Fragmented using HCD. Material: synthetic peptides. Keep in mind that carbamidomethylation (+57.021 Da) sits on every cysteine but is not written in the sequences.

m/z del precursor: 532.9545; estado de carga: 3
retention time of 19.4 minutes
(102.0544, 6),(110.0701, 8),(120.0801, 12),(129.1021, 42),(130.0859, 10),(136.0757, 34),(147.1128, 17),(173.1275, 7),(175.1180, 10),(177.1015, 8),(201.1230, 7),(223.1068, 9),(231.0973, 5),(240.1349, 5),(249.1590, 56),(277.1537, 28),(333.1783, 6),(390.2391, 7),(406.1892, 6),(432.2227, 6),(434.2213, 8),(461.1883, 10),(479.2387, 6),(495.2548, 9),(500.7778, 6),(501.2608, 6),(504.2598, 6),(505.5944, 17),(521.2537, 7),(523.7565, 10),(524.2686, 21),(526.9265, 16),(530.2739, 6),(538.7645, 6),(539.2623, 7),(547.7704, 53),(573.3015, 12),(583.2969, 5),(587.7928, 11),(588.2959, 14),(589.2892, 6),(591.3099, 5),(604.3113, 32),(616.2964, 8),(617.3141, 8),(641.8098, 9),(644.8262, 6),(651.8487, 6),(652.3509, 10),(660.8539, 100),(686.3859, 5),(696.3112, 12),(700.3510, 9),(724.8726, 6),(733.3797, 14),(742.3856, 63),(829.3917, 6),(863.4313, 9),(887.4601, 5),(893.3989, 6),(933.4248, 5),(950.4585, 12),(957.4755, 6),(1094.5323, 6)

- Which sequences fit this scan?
  1. LYLIHERTHTGEK 99%

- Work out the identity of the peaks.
  - 102.0544: imm. E
- 110.0701: imm. H
- 129.1021: y1-H2O
- 130.0859: y1-NH3
- 136.0757: imm. Y
- 147.1128: y1
- 249.1590: a2
- 277.1537: b2
- 333.1783: y3
- 390.2391: b3
- 434.2213: y4
- 479.2387: y8^2+
- 538.7645: y9-H2O^2+
- 539.2623: y9-NH3^2+
- 547.7704: y9^2+
- 604.3113: y10^2+
- 651.8487: y11-H2O^2+
- 652.3509: b11-H2O^2+
- 660.8539: y11^2+
- 733.3797: y12-H2O^2+
- 742.3856: y12^2+
- 957.4755: y8
- 1094.5323: y9

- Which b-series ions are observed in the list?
  b2 and b3.

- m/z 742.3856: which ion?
  That peak, m/z 742.3856, is y12^2+: the last 12 residues (YLIHERTHTGEK), charge 2+.

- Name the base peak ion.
  m/z 660.8539 = y11^2+; the last 11 residues (LIHERTHTGEK), charge 2+.

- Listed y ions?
  y1, y3, y4, y8, y9, y10, y11 and y12.